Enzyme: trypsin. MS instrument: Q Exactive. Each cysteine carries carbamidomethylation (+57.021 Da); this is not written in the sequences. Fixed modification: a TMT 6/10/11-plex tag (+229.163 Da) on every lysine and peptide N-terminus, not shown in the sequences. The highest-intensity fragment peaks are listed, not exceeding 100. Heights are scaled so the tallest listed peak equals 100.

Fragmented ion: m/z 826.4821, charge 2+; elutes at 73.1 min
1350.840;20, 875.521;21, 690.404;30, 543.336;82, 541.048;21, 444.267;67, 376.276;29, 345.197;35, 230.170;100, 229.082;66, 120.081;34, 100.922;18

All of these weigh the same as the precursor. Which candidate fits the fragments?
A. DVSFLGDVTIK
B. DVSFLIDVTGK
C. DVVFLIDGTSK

Choose C, DVVFLIDGTSK. A count of matched b and y ions gives 3 for A, 3 for B and 5 for C.

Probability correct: 0.99
Marked peaks:
ion	m/z
imm F	120.081
cleaved tag	230.170
b1	345.197
y1	376.276
b2	444.267
b3	543.336
b4	690.404